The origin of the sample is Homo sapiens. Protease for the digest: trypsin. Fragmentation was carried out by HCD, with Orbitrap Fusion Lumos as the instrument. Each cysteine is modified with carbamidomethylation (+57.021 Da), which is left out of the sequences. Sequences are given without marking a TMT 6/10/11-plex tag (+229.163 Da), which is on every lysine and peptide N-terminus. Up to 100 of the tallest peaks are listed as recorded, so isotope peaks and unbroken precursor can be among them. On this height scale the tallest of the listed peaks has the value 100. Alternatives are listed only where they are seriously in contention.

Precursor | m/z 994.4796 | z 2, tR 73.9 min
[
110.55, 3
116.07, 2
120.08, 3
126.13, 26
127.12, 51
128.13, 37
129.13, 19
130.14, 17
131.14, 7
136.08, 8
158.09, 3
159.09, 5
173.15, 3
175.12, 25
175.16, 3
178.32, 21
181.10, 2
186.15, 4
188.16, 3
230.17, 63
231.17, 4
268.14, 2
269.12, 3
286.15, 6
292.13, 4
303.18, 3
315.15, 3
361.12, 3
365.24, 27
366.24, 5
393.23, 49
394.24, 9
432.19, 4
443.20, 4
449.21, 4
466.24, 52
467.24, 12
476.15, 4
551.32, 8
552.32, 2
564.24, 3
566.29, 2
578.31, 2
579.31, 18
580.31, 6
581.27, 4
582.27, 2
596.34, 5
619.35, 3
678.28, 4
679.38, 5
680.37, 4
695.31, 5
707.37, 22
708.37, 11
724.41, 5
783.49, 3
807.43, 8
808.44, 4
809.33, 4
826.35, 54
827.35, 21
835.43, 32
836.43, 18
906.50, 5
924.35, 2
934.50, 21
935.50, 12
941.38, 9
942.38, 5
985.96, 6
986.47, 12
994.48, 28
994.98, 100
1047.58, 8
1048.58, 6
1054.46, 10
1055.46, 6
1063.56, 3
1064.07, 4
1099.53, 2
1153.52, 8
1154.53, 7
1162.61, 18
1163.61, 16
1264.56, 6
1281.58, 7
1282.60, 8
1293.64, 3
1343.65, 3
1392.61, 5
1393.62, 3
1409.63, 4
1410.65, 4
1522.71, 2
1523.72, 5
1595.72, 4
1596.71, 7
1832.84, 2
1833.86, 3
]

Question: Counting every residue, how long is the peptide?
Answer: 13 residues in total.

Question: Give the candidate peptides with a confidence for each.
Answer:
  YWQQVIDMNDYQR | 0.99

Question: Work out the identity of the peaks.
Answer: reporter at 126.13, reporter at 127.12, reporter at 128.13, reporter at 129.13, reporter at 130.14, reporter at 131.14, imm. Y at 136.08, y1-NH3 at 158.09, imm. W at 159.09, y1 at 175.12, whole tag at 230.17, whole tag iso1 at 231.17, y2-NH3 at 286.15, internal YQ at 292.13, y2 at 303.18, internal WQ at 315.15, internal DMN at 361.12, a1 at 365.24, a1 iso1 at 366.24, b1 at 393.23, b1 iso1 at 394.24, internal WQQ at 443.20, y3-NH3 at 449.21, y3 at 466.24, y3 iso1 at 467.24, internal DMND at 476.15, a2 at 551.32, a2 iso1 at 552.32, y4-NH3 at 564.24, b2 at 579.31, b2 iso1 at 580.31, y4 at 581.27, y4 iso1 at 582.27, y5-NH3 at 678.28, a3 at 679.38, y5 at 695.31, b3 at 707.37, b3 iso1 at 708.37, a4 at 807.43, a4 iso1 at 808.44, y6-NH3 at 809.33, y6 at 826.35, y6 iso1 at 827.35, b4 at 835.43, b4 iso1 at 836.43, a5 at 906.50, y7-NH3 at 924.35, b5 at 934.50, b5 iso1 at 935.50, y7 at 941.38, y7 iso1 at 942.38, parent-NH3^2+ at 985.96, parent-NH3^2+ iso1 at 986.47, parent^2+ at 994.48, b6 at 1047.58, b6 iso1 at 1048.58, y8 at 1054.46, y8 iso1 at 1055.46, y9 at 1153.52, y9 iso1 at 1154.53, b7 at 1162.61, b7 iso1 at 1163.61, y10-NH3 at 1264.56, y10 at 1281.58, y10 iso1 at 1282.60, b8 at 1293.64, y11-NH3 at 1392.61, y11-NH3 iso1 at 1393.62, y11 at 1409.63, y11 iso1 at 1410.65, b10 at 1522.71, y12 at 1595.72, y12 iso1 at 1596.71